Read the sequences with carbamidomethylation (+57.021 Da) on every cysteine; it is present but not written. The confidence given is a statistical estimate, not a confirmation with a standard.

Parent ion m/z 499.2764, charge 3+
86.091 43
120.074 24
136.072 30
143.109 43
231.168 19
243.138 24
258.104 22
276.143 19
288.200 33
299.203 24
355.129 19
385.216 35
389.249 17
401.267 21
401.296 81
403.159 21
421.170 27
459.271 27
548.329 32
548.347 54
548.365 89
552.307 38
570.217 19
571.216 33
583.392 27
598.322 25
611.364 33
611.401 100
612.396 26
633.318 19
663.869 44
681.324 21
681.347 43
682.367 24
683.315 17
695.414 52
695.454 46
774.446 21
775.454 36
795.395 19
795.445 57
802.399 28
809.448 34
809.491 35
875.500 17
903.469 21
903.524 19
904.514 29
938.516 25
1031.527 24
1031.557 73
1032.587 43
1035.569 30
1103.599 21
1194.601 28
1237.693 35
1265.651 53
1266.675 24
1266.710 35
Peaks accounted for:
m/z 231.168: y2+ +IV
m/z 385.216: b3+ +IRD
m/z 774.446: b6+ +LLY
m/z 903.469: b7+ +E
m/z 1031.557: b8+ +Q
m/z 1194.601: b9+ +Y
m/z 1265.651: b10+ +A
m/z 633.318: b10++
m/z 681.347: b11-NH3++
m/z 136.072: imm. Y
Match: IRDLLYEQYAIV (fairly high)
Modified residues: none
Explained intensity: 17%
Bonds covered: 6 of 11
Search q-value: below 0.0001
Organism: Homo sapiens
Neutral mass: 1494.807 Da

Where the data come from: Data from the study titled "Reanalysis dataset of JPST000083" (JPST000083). The sample comes from Homo sapiens. Sample conditions: strain: 414C2 induced pluripotent stem cell line; material: cells. Proteolytic enzyme: trypsin. The data come from TripleTOF 5600.